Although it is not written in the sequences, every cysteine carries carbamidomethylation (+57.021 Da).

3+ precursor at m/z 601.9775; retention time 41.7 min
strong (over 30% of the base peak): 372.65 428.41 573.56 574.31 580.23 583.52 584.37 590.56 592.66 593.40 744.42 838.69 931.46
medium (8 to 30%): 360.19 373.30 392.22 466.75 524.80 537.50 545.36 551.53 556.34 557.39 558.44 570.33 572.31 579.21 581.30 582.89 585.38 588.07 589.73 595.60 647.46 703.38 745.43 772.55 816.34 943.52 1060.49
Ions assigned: 590.56 -> y4 | 647.46 -> y5 | 744.42 -> y6 | 551.53 -> y9²⁺ | 838.69 -> y14²⁺ | 703.38 -> b6 | 816.34 -> b7 | 931.46 -> b8 | 1060.49 -> b9 | 579.21 -> b10²⁺ | 570.33 -> b10-H2O²⁺ | 572.31 -> b5-H2O or y4-H2O | 745.43 -> y6+i
Possible sequences:
1. KGWMSILDEPGEWKK (0.98)
Molecular formula: C83H126N20O23S | Monoisotopic mass: 1802.9025 Da | Precursor mass error: +4.5 ppm | Intensity explained: 30% | Bond coverage: 7 of 14 | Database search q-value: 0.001

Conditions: Sample details: run type: standard; material: synthetic tryptic peptide pool. Mass spectrometer: Orbitrap Fusion ETD. Fragmentation method: CID. Fragments were measured at unit resolution, so match them within 0.5 m/z. Origin: chemical peptide synthesis.